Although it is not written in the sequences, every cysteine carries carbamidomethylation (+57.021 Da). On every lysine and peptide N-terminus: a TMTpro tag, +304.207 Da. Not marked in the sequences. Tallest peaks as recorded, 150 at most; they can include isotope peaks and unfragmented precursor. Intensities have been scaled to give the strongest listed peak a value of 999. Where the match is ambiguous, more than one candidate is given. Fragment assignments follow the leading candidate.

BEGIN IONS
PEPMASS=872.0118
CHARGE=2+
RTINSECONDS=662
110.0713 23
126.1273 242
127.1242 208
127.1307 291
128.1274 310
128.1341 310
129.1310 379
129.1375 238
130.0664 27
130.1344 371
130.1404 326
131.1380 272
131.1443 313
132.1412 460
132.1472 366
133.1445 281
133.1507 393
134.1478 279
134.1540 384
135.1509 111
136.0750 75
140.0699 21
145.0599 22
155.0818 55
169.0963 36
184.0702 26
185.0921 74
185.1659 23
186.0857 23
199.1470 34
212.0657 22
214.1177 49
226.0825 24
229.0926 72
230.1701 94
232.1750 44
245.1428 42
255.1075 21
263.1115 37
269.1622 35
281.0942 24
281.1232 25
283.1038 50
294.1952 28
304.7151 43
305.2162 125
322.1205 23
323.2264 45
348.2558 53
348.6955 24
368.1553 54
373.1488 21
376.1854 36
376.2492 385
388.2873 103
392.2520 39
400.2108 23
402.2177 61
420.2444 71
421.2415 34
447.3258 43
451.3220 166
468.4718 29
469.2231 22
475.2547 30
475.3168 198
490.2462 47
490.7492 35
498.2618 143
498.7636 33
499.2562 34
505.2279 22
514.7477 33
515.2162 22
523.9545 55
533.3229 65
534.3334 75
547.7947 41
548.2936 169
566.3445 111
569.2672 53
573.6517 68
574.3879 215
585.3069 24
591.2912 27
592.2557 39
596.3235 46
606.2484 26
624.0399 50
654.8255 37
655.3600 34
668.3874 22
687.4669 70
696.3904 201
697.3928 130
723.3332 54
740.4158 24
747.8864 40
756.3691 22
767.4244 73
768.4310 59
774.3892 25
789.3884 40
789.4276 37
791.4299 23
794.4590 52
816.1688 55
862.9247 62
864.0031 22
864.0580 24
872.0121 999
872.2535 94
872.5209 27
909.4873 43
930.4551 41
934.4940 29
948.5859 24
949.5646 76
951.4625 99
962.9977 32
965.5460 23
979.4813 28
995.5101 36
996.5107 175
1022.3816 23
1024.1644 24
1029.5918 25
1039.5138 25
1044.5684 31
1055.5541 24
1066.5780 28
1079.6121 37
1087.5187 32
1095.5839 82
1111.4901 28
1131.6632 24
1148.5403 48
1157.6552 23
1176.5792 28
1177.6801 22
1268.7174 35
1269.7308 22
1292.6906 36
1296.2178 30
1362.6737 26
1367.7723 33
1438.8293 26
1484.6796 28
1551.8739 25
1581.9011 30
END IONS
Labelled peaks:
mz,ion
451.3220,y1
566.3445,y2
794.4590,y4
909.4873,y5
1268.7174,y8
1367.7723,y9
376.2492,b1
475.3168,b2
574.3879,b3
687.4669,b4
949.5646,b6
1177.6801,b8
1292.6906,b9
1039.5138,y6-NH3
348.2558,a1
447.3258,a2
872.0121,precursor^2
376.1854,int LFD
475.2547,int VLFD
505.2279,int LFDE
305.2162,tag ion
126.1273,reporter
127.1242,reporter
127.1307,reporter
128.1274,reporter
128.1341,reporter
129.1310,reporter
129.1375,reporter
130.1344,reporter
130.1404,reporter
131.1380,reporter
131.1443,reporter
132.1412,reporter
132.1472,reporter
133.1445,reporter
133.1507,reporter
134.1478,reporter
134.1540,reporter
135.1509,reporter
872.5209,precursor^2+i
1269.7308,y8+i
ID: AVVLFDEVDK (firm)
PTMs: only the fixed ones
Molecular formula: C68[13C]14H133N13[15N]4O23
Calculated mass: 1742.0111 Da
Precursor error: -1.2 ppm
Source protein: Mitochondrial disaggregase (CLPB, Q9H078)
Organism: Homo sapiens
Termini: one end was not made by the enzyme

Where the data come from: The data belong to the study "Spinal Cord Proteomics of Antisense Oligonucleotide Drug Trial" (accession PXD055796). The sample is from Homo sapiens. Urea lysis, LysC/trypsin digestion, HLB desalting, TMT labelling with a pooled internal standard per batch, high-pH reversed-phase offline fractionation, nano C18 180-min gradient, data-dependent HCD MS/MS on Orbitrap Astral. Recorded for this sample: run type: fraction series; material: spinal cord tissue; extract: high-pH reversed-phase peptide fraction; fraction: 86. Digestion was done with trypsin. These are HCD spectra acquired on Orbitrap Astral.